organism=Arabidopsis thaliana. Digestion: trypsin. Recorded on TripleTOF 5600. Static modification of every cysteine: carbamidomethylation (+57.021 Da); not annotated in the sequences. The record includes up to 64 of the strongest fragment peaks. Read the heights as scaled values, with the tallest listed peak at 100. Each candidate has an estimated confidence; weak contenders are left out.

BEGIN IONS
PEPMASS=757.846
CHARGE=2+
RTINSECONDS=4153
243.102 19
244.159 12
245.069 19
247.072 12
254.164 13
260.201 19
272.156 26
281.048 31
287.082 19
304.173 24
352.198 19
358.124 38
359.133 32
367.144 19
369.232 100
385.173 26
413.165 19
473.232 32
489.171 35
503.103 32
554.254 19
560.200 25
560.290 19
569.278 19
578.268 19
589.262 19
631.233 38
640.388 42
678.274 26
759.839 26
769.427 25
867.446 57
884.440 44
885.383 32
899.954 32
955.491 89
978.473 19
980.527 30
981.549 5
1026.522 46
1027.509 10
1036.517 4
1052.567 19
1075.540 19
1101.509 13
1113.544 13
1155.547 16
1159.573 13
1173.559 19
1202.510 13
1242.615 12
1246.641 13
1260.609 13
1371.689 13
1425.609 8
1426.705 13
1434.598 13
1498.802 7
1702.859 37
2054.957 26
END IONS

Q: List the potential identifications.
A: (ac)-AEDMAADEVTAPPR (secure, 99%)

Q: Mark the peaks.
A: 243.102 -> b2, 254.164 -> y2-H2O, 352.198 -> y3-NH3, 358.124 -> b3, 489.171 -> b4, 560.200 -> b5, 631.233 -> b6, 640.388 -> y6, 769.427 -> y7, 884.440 -> y8, 955.491 -> y9, 1026.522 -> y10